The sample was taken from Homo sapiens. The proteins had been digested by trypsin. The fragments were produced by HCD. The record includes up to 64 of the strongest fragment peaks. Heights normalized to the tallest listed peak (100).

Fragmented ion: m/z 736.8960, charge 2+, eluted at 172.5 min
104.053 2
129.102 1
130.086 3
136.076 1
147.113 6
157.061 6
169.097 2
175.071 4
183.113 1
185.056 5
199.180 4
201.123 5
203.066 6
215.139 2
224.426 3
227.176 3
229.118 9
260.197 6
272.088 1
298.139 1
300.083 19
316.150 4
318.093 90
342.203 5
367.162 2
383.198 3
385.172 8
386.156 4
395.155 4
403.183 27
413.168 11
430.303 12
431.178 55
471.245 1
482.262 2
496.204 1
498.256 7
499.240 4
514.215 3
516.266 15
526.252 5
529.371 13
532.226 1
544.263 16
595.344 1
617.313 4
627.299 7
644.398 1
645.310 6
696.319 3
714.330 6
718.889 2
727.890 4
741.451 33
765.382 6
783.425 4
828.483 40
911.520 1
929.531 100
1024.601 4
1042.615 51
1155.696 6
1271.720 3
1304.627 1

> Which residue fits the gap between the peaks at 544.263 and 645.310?
For a gap of 101.047, the match is threonine (T), with residue mass 101.048.

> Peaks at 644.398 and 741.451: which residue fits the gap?
Between the peaks lies a gap of 97.053, matching proline (P), for which the residue mass is 97.053.

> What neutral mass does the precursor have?
In daltons, 1471.777, from (m/z − 1.00728) × 2.

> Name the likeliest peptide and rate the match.
N(+0.98)SDLLTSPDVGLLK, probability 0.99

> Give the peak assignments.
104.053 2 none
129.102 1 y1-H2O
130.086 3 y1-NH3
136.076 1 none
147.113 6 y1
157.061 6 none
169.097 2 none
175.071 4 a2
183.113 1 none
185.056 5 b2-H2O
199.180 4 internal-LL-CO
201.123 5 internal-DL-CO
203.066 6 b2
215.139 2 internal-LT
224.426 3 none
227.176 3 internal-LL
229.118 9 internal-DL
260.197 6 y2
272.088 1 none
298.139 1 internal-SDL-H2O
300.083 19 b3-H2O
316.150 4 internal-SDL
318.093 90 b3
342.203 5 internal-DLL
367.162 2 none
383.198 3 none
385.172 8 none
386.156 4 none
395.155 4 none
403.183 27 a4
413.168 11 b4-H2O
430.303 12 y4
431.178 55 b4
471.245 1 none
482.262 2 internal-PDVGL
496.204 1 none
498.256 7 none
499.240 4 none
514.215 3 none
516.266 15 a5
526.252 5 b5-H2O
529.371 13 y5
532.226 1 none
544.263 16 b5
595.344 1 internal-PDVGLL
617.313 4 a6
627.299 7 b6-H2O
644.398 1 y6
645.310 6 b6
696.319 3 none
714.330 6 b7-H2O
718.889 2 none
727.890 4 precursor-H2O(2+)
741.451 33 y7
765.382 6 none
783.425 4 none
828.483 40 y8
911.520 1 y9-H2O
929.531 100 y9
1024.601 4 y10-H2O
1042.615 51 y10
1155.696 6 y11
1271.720 3 none
1304.627 1 none